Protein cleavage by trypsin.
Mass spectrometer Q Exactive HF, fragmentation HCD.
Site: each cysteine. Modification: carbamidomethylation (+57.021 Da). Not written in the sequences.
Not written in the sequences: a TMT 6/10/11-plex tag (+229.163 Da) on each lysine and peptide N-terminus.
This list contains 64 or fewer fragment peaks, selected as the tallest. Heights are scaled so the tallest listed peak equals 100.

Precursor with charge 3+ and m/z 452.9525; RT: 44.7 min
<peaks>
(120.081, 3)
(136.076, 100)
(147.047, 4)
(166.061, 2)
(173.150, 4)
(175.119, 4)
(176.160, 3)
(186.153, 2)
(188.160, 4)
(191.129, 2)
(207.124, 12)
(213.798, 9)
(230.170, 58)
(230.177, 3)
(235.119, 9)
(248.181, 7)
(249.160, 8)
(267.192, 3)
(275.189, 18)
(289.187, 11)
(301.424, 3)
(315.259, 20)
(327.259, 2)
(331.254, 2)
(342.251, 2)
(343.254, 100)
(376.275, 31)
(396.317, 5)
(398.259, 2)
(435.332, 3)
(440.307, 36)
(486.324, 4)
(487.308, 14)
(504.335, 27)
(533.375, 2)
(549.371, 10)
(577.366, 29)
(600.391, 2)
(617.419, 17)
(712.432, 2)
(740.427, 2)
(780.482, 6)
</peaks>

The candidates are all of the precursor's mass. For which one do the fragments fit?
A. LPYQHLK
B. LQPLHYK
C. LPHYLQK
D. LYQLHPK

C
The number of matched b and y ions is 3 for A, 2 for B, 9 for C and 2 for D.

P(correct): 99%
Matched peaks: 376.275 [y1 +K]; 504.335 [y2 +Q]; 617.419 [y3 +L]; 780.482 [y4 +Y]; 343.254 [b1 +L]; 440.307 [b2 +P]; 577.366 [b3 +H]; 289.187 [b3++]; 740.427 [b4 +Y]; 486.324 [y2-H2O]; 487.308 [y2-NH3]; 600.391 [y3-NH3]; 315.259 [a1]; 549.371 [a3]; 712.432 [a4]; 207.124 [int. PH-CO]; 235.119 [int. PH]; 136.076 [Imm-Y]; 230.170 [tag ion]